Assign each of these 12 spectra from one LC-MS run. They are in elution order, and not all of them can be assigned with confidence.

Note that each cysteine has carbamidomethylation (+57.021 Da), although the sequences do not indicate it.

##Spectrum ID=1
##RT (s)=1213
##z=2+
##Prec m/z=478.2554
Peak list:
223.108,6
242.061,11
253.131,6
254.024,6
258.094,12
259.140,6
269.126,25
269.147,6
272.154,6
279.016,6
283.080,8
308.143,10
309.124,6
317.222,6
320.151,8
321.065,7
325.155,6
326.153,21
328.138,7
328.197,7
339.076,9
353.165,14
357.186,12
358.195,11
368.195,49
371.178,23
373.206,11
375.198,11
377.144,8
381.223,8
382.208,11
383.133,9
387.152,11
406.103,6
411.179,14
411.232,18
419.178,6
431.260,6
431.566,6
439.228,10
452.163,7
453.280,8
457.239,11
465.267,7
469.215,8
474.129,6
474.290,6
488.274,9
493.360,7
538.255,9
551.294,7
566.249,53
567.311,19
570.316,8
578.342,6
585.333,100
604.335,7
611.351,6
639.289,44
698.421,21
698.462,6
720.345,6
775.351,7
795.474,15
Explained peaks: y3 = 317.222 | y4 = 431.260 | y5 = 488.274 | y6 = 585.333 | y7 = 698.421 | y8 = 795.474 | b2 = 258.094 | b3 = 371.178 | b6 = 639.289 | b3-H2O = 353.165 | b7-H2O = 720.345 | internal-PGN = 269.126 | internal-PGNV = 368.195 | internal-LPGN = 382.208 | internal-PGNVA = 439.228
Hits:
#1 CPLPGNVAK: secure
Elemental formula: C41H70N12O12S | Matched intensity: 43% | Cleavages seen: 6 of 8 | Protein: Vitamin K-dependent protein C (c1r, A0A8C9YN25) | Stretches of unproven order: V7-K9

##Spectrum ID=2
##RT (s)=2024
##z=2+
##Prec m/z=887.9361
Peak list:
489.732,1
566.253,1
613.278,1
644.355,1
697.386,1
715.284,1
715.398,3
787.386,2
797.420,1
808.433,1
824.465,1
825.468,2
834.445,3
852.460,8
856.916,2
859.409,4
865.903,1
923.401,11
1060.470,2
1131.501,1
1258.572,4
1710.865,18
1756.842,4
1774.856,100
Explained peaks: y8 = 923.401 | y9 = 1060.470 | y10 = 1131.501 | y10^2 = 566.253 | b6 = 644.355 | b7 = 715.398 | b8 = 852.460 | y8-CH4SO = 859.409 | b7-H2O = 697.386 | b8-H2O = 834.445 | a8 = 824.465 | parent = 1774.856 | a8 iso1 = 825.468
Hits:
#1 TTLSLQAHPGSM[Oxidation]CSIR: uncertain

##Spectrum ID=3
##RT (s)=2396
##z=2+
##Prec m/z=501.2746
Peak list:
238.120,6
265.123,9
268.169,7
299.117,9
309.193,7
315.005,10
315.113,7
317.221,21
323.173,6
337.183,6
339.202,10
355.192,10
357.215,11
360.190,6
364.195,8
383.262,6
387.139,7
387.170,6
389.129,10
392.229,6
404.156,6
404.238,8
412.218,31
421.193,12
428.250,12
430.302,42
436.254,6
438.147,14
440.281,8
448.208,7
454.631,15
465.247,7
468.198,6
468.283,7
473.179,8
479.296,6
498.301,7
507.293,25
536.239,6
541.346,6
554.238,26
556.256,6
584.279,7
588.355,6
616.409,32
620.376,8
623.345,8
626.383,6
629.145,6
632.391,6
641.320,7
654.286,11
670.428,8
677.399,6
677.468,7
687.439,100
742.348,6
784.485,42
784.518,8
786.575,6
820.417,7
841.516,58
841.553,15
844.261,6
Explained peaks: y3 = 317.221 | y4 = 430.302 | y6 = 616.409 | y7 = 687.439 | y8 = 784.485 | y9 = 841.516 | b3 = 315.113 | b5 = 473.179 | b8 = 742.348 | b6-H2O = 554.238 | internal-SVIG = 357.215 | internal-VIGI = 383.262 | internal-PASVI = 468.283
Hits:
#1 CGPASVIGIK: secure
Elemental formula: C43H76N12O13S | Matched intensity: 46% | Cleavages seen: 8 of 9 | Protein: Transglutaminase-like domain-containing protein (LOC116057795, A0A8C9YM72) | Stretches of unproven order: I9-K10

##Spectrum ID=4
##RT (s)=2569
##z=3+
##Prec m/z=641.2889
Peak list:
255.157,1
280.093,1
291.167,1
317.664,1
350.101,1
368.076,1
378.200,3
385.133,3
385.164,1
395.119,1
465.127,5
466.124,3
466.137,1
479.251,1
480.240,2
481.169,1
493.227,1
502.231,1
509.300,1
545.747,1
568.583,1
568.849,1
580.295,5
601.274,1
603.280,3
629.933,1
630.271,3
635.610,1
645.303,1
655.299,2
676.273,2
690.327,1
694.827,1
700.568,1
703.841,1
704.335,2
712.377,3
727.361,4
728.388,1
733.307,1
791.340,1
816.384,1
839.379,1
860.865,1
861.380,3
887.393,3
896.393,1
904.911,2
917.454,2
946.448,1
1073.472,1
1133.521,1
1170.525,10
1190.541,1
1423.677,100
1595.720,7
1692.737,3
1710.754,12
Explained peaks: y3 = 291.167 | y4 = 378.200 | y5 = 479.251 | y6 = 580.295 | y7 = 727.361 | y8 = 887.393 | y9 = 1073.472 | y10 = 1170.525 | y12 = 1423.677 | y14 = 1595.720 | y15 = 1710.754 | y11-NH3^2 = 655.299 | y15-H2O = 1692.737 | b5-H2O = 481.169 | parent-NH3^3 = 635.610 | internal-PDGD = 385.133
Hits:
#1 NPDGDPRPWCFTTSGSK: secure
Elemental formula: C82H120N24O28S | Matched intensity: 71% | Cleavages seen: 11 of 16 | Protein: Plasminogen (plg, A0A8C9ZS97) | Stretches of unproven order: N1-P2, G4-D5, P6-R7, G15-K17

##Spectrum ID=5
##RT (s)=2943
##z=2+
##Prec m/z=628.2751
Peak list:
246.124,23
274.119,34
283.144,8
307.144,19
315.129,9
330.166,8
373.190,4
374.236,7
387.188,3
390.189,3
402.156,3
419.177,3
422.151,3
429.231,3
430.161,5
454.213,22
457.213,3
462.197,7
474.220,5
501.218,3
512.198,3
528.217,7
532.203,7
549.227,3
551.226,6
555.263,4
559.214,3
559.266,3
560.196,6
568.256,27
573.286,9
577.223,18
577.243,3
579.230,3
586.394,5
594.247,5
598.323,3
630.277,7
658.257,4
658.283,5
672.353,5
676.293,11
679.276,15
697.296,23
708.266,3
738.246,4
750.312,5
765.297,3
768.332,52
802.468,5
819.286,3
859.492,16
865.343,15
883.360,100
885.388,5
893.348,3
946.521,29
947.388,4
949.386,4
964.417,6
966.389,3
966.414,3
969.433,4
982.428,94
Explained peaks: y2 = 307.144 | y3 = 454.213 | y4 = 568.256 | y5 = 697.296 | y6 = 768.332 | y7 = 883.360 | y8 = 982.428 | b2 = 274.119 | b3 = 373.190 | y4-NH3 = 551.226 | y5-H2O = 679.276 | y6-H2O = 750.312 | y7-H2O = 865.343 | y8-H2O = 964.417 | a2 = 246.124 | internal-AEN = 315.129 | internal-NFC = 422.151 | internal-DAEN = 430.161 | internal-AENF = 462.197
Hits:
#1 SWVDAENFCK: secure
Elemental formula: C55H78N14O18S | Matched intensity: 65% | Cleavages seen: 7 of 9 | Protein: Galactose-specific lectin nattectin-like (LOC116046602, A0A8C9Z694) | Stretches of unproven order: S1-W2, C9-K10
Likely interfering peptide: YFSGSELVVAGK/2 at m/z 628.83, with y6 = 586.394 | y8 = 802.468 | y9 = 859.492 | y10 = 946.521

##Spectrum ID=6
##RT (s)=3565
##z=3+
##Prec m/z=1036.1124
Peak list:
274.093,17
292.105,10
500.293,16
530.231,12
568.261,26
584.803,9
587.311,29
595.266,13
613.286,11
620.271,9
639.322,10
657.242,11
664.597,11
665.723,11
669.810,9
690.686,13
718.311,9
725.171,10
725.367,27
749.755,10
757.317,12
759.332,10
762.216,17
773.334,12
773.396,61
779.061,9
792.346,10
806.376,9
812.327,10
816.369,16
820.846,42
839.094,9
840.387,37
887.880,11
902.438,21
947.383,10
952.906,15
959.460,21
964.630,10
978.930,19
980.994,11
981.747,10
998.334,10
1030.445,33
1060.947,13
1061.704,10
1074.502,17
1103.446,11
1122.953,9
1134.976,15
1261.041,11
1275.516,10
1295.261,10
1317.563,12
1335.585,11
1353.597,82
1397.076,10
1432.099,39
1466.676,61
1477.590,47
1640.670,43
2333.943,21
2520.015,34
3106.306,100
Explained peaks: y6 = 587.311 | y7 = 773.396 | y8 = 902.438 | y9 = 959.460 | y12 = 1317.563 | y13 = 1477.590 | y14 = 1640.670 | y14^2 = 820.846 | b7 = 725.367 | b8 = 840.387 | b13 = 1353.597 | b14 = 1466.676 | b17^2 = 952.906 | b21 = 2333.943 | b22 = 2520.015 | b26^2 = 1432.099 | y14-NH3^2 = 812.327 | b11-H2O^2 = 568.261 | b13-H2O = 1335.585 | b15-H2O^2 = 806.376 | parent-NH3^3 = 1030.445
Hits:
#1 SNSHVLSDPESAELYCDENGEWSGQAPK: probable
Elemental formula: C130H192N36O51S | Matched intensity: 54% | Cleavages seen: 12 of 27 | Protein: Complement factor H (A0A8C9YDB2) | Stretches of unproven order: S1-S7, P9-E13, E18-N19, S23-A26, P27-K28

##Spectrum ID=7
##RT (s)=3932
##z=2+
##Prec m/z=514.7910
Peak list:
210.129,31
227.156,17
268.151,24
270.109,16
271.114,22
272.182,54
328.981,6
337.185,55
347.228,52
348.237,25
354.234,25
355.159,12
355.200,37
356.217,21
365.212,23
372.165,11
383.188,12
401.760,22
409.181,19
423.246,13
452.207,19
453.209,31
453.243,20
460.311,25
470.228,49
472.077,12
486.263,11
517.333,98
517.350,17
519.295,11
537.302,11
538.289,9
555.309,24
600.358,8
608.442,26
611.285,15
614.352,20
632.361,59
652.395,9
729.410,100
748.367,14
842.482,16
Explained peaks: y3 = 347.228 | y4 = 460.311 | y5 = 517.333 | y6 = 632.361 | y7 = 729.410 | y7^2 = 365.212 | y8 = 842.482 | y6-H2O = 614.352 | internal-PDG = 270.109
Hits:
#1 WIPDGLSLK: secure
Elemental formula: C49H77N11O13 | Matched intensity: 37% | Cleavages seen: 6 of 8 | Protein: Complement factor H (A0A8C9YDB2) | Stretches of unproven order: S7-K9

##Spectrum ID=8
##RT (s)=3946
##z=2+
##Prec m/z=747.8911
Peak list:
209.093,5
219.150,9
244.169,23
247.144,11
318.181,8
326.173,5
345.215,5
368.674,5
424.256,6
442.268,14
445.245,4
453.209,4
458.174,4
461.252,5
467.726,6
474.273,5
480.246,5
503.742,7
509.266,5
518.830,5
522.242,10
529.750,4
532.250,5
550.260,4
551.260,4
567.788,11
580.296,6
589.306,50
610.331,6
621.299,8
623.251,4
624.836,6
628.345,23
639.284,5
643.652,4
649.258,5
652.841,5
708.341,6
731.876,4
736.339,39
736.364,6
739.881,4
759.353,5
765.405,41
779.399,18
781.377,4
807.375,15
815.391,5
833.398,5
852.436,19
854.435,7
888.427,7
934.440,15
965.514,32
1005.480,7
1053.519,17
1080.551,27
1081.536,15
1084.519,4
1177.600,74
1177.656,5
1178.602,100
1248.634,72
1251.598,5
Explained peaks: y2 = 244.169 | y3 = 345.215 | y4 = 442.268 | y5 = 628.345 | y6 = 765.405 | y7 = 852.436 | y8 = 965.514 | y9 = 1080.551 | y10 = 1177.600 | y10^2 = 589.306 | y11 = 1248.634 | b2 = 247.144 | b3 = 318.181 | b9 = 1053.519 | b11 = 1251.598 | y4-H2O = 424.256 | y5-H2O = 610.331 | y10-H2O^2 = 580.296 | a2 = 219.150 | internal-PDL = 326.173 | internal-DLSH = 453.209 | internal-HWPT = 522.242 | internal-PDLSH = 550.260 | internal-PDLSHW = 736.339 | y10 iso1 = 1178.602
Hits:
#1 FVAPDLSHWPTPK: secure
Elemental formula: C72H103N17O18 | Matched intensity: 71% | Cleavages seen: 10 of 12 | Protein: Complement C3-like (LOC116042833, A0A8C9X1I5) | Stretches of unproven order: F1-V2, P12-K13

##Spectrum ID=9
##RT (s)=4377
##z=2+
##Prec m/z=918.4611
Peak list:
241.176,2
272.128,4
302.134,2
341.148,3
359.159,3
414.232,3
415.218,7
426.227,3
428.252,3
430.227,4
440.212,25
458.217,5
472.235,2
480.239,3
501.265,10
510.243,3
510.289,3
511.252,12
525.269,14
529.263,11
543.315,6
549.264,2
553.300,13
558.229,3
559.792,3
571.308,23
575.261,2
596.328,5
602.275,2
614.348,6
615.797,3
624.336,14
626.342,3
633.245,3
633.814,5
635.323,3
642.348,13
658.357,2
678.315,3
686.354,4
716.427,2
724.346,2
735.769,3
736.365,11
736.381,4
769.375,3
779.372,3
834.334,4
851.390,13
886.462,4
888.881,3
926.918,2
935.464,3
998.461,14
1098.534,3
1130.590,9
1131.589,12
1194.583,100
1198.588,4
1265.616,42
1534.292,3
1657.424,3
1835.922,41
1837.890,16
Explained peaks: y6 = 736.365 | y7 = 851.390 | y8 = 998.461 | y9^2 = 549.264 | y10 = 1194.583 | y11 = 1265.616 | b4 = 415.218 | b5 = 472.235 | b6 = 571.308 | b7 = 642.348 | y10-CH4SO = 1130.590 | b6-H2O = 553.300 | b7-H2O = 624.336 | a6 = 543.315 | a7 = 614.348 | parent-CH4SO^2 = 886.462 | parent = 1835.922 | internal-SVD = 302.134 | internal-PVFDNI = 686.354 | y10-CH4SO iso1 = 1131.589
Hits:
#1 ISVDGVAPVFDNIM[Oxidation]SQK: secure
Elemental formula: C80H130N20O27S | Matched intensity: 62% | Cleavages seen: 8 of 16 | Protein: Cathepsin D (ctsd, A0A8C9Y2H0) | Stretches of unproven order: I1-D4, N12-K17

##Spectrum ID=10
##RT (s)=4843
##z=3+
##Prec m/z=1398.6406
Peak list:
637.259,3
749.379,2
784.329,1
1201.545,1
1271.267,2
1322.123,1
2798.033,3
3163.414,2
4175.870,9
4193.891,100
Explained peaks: y5 = 637.259 | y6 = 784.329 | b7 = 749.379 | parent = 4193.891
Hits:
#1 TDGIYAKPDAPGSFYNCANGITSIQNCPANLVFQDSCK: uncertain

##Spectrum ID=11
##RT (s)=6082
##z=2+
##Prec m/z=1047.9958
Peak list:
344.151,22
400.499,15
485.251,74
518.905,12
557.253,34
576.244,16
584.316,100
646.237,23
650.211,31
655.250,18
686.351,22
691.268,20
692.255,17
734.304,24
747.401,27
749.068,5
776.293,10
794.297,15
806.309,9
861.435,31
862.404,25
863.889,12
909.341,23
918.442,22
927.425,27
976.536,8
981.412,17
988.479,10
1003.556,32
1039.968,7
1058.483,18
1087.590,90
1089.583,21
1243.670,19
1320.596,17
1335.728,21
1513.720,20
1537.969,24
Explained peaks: y3 = 485.251 | y4 = 584.316 | y5 = 747.401 | y6 = 861.435 | y8 = 1087.590 | b3 = 344.151 | b6 = 691.268 | b8 = 909.341
Hits:
#1 DLDSEMAM[Oxidation]VLINYVYFR: favoured
#2 DLDSEM[Oxidation]AMVLINYVYFR: outside chance
Protein: Serpin family A member 4 (LOC116046957, A0A8C9YKM6)

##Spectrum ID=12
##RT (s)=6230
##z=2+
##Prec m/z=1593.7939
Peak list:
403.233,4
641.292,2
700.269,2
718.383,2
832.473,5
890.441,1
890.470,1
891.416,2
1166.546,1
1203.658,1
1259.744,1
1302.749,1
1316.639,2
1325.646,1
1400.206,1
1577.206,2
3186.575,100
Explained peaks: y3 = 403.233 | y6 = 718.383 | y11 = 1203.658 | y12 = 1302.749 | b9 = 890.441 | b13 = 1316.639
Hits:
#1 IFEGSDAAVQLQGFYEEVASTLLSEVDLR: uncertain

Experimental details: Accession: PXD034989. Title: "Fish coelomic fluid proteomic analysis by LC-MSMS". Cleaved with trypsin. The data come from timsTOF Pro.